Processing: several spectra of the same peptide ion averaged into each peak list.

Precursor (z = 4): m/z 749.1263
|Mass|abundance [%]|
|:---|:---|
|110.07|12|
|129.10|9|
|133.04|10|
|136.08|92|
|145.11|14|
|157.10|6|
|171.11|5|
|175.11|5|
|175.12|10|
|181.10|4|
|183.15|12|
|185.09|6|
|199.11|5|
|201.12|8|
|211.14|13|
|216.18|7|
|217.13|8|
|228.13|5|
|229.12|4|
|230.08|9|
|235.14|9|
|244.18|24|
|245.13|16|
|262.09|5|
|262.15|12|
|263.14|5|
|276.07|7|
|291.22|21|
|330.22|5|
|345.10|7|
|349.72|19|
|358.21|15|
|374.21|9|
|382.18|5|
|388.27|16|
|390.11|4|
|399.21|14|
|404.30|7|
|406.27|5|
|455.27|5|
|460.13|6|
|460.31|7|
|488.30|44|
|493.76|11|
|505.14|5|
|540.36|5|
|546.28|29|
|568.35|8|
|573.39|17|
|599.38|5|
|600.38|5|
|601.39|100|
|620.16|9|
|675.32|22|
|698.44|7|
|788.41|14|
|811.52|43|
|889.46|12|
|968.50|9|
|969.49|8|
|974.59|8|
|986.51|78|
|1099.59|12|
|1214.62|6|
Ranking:
- (itraq4)-VPFLPLYVTTC(cam)DNDDLPTLEFHSR [99%]
Modifications: an iTRAQ 4-plex tag on the N-terminus and carbamidomethylation on C11
Calculated mass: 2992.4762 Da
Share of listed intensity explained: 86%
Bond coverage: 16 of 23
Source protein: Plasmepsin IV (PMIV, Q8IM16)
Location: 360-383
Residues whose order the peaks leave open: P2-F3, V8-D14
Annotated peaks:
b4+	601.39
imm Y	136.08
y8+	986.51
b3+	488.30
b6+	811.52
y4+	546.28
b1+	244.18
y5+	675.32
a4+	573.39
int. PF	245.13
int. PFL	358.21
y6+	788.41
y3+	399.21
cleaved tag	145.11
int. LP	211.14
imm H	110.07
int. LP-CO	183.15
y7+	889.46
y9+	1099.59
y2+	262.15
y8++	493.76
y1+	175.12
imm C(cam)	133.04
y8-H2O+	968.50
int. YV-CO	235.14
int. DN	230.08
int. PLY	374.21
b7+	974.59
int. PFLPL	568.35
y8-NH3+	969.49
int. VT	201.12
int. PF-CO	217.13
a1+	216.18
a3+	460.31
b5+	698.44
int. C(cam)D	276.07
int. DND	345.10
int. DNDD	460.13
y10+	1214.62
int. C(cam)DND	505.14
int. PFLP	455.27
int. PT-CO	171.11
int. PT	199.11
int. TC(cam)	262.09
y3-NH3+	382.18
int. YV	263.14
int. PT-H2O	181.10
int. DL	229.12
int. C(cam)DN	390.11

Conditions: Taxon: Plasmodium falciparum. The data were collected using HCD fragmentation.